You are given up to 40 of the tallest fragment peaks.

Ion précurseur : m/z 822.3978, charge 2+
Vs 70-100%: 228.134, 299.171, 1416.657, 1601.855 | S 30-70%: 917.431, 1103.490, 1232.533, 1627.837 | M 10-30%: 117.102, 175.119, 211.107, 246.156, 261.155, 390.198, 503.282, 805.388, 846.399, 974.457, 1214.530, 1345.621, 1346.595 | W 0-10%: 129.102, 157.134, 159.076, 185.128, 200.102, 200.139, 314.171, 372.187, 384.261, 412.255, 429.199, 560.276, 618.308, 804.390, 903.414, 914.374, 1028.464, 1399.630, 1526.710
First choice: VQALEE[+57.0215]ANNDLENK [60%] or VQALE[+57.0215]EANNDLENK [10%] or anything else [30%]
Localization is not certain.
Measured neutral mass: 1642.781 Da
Peak labels (first sequence):
m/z 129.102: y1-H2O
m/z 157.134: internal-AL-CO
m/z 185.128: internal-AL
m/z 200.102: internal-QA
m/z 200.139: a2
m/z 211.107: b2-NH3
m/z 228.134: b2
m/z 261.155: y2
m/z 299.171: b3
m/z 314.171: internal-ALE
m/z 372.187: y3-H2O
m/z 384.261: a4
m/z 390.198: y3
m/z 412.255: b4
m/z 429.199: internal-LEE[+57.0215]
m/z 503.282: y4
m/z 618.308: y5
m/z 846.399: y7
m/z 917.431: y8
m/z 1103.490: y9
m/z 1214.530: y10-H2O
m/z 1232.533: y10
m/z 1345.621: y11
m/z 1399.630: y12-NH3
m/z 1416.657: y12
m/z 1526.710: y13-H2O

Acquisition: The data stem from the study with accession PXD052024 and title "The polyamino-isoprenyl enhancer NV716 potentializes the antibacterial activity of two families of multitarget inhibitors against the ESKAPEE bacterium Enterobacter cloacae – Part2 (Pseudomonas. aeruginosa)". The specimen is from Pseudomonas aeruginosa BWHPSA046. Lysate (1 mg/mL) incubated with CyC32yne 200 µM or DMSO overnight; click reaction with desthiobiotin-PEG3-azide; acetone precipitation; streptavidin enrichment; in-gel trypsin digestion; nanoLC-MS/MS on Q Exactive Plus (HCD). The sample: strain: PAO1; material: total cell lysate; extract: streptavidin enrichment of desthiobiotin-clicked proteins. Enzymatic digestion was performed using trypsin. Instrument used: Q Exactive Plus. Fragments with a clear isotope pattern were recalculated as singly charged ions.